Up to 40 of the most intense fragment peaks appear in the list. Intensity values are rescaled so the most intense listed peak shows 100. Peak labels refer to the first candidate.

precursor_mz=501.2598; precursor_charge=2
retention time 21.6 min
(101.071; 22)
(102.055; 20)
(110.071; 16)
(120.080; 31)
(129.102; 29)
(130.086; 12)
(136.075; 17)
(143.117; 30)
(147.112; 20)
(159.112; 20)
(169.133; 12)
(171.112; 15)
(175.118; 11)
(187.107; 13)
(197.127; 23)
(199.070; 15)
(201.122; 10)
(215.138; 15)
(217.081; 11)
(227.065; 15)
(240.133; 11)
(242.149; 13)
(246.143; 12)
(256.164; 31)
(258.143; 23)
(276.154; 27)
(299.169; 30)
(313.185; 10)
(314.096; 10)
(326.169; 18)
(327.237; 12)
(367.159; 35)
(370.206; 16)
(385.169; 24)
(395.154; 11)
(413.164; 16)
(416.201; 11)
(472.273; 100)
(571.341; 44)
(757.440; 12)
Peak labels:
102.055	a1
129.102	y1-H2O
130.086	y1-NH3
147.112	y1
217.081	a2
227.065	b2-H2O
258.143	y2-H2O
276.154	y2
314.096	b3-H2O
326.169	internal PVE
413.164	b4-H2O
472.273	y4
571.341	y5
757.440	y7
Ranking:
1. EDSVVPVEK	99%
Modifications: none; Molecular formula: C43H72N10O17; Bonds covered: 5 of 8; Source protein: Nesprin-1-like (LOC116308019, A0A6P8J3K3); Residues: 9333-9341; Measured neutral mass: 1000.505 Da; Cleavage: one end was not made by the enzyme

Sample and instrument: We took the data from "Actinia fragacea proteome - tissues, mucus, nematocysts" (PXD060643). Organism of origin: Actinia fragacea. Recorded for this sample: extract: SDT buffer protein extract, trypsin digest. For digestion, trypsin was used. Instrument = Q Exactive HF; fragmentation = HCD.